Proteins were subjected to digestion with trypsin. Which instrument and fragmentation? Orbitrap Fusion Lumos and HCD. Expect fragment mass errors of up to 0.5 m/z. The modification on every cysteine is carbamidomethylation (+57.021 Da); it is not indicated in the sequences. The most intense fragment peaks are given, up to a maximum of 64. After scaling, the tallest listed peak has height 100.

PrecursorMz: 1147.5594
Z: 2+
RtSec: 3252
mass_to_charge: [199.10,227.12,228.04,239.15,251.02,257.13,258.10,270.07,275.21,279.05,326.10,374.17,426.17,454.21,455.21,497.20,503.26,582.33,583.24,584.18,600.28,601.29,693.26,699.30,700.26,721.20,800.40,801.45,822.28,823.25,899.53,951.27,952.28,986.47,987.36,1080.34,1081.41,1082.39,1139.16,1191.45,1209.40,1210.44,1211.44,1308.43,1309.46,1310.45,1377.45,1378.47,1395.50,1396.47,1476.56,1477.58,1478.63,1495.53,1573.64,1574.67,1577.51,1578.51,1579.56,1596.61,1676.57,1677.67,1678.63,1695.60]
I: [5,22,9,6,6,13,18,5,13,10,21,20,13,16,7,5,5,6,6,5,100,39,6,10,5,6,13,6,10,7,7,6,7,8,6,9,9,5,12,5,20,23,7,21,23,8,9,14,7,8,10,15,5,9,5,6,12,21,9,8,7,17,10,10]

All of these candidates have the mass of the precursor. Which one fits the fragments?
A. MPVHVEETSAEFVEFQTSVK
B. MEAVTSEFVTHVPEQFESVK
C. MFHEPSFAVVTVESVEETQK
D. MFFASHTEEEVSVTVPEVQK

Choice D, MFFASHTEEEVSVTVPEVQK.

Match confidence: secure, 99%
Interpreted peaks:
275.21  y2
374.17  y3
503.26  y4
600.28  y5
699.30  y6
800.40  y7
986.47  y9
1573.64  y14
279.05  b2
426.17  b3
497.20  b4
584.18  b5
721.20  b6
822.28  b7
951.27  b8
1080.34  b9
1209.40  b10
1308.43  b11
1395.50  b12
257.13  y2-H2O
258.10  y2-NH3
582.33  y5-H2O
583.24  y5-NH3
1191.45  b10-H2O
1377.45  b12-H2O
1476.56  b13-H2O
1676.57  b15-H2O
251.02  a2
693.26  a6
601.29  y5 M+1
700.26  y6 M+1
801.45  y7 M+1
987.36  y9 M+1
1396.47  b12 M+1
1574.67  y14 M+1